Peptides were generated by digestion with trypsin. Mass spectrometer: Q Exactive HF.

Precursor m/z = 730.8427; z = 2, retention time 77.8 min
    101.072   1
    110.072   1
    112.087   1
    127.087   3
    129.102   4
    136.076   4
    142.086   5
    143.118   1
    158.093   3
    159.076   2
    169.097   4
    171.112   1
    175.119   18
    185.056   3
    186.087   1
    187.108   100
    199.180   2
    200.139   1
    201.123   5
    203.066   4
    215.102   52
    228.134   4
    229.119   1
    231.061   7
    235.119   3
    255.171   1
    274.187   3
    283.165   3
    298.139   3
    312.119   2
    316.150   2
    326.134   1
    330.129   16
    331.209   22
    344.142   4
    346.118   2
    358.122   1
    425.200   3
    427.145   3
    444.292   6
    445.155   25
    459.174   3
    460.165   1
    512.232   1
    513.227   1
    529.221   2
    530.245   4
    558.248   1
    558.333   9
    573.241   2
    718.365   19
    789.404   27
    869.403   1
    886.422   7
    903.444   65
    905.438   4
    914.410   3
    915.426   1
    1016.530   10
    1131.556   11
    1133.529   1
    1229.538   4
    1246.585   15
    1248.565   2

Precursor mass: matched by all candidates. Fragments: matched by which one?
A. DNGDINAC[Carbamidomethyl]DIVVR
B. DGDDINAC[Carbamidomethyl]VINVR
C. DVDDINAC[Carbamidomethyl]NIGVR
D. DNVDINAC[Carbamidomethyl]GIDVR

DVDDINAC[Carbamidomethyl]NIGVR (C). b and y ions that find a matching peak: 2 for A, 2 for B, 14 for C and 2 for D.

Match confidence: high
Assignments: imm(R-17) 112.087, internal IG-28 143.118, y1-17 158.093, internal IG 171.112, y1 175.119, internal NA 186.087, a2 187.108, internal IN-28 200.139, internal DI-28 201.123, internal DD-28 203.066, b2 215.102, internal IN 228.134, internal DI 229.119, internal DD 231.061, y2 274.187, b3-18 312.119, b3 330.129, y3 331.209, internal DDI 344.142, internal NAC[Carbamidomethyl] 346.118, b4-18 427.145, y4 444.292, b4 445.155, y5 558.333, y6 718.365, y7 789.404, y8-17 886.422, y8 903.444, y9 1016.530, y10 1131.556, y11 1246.585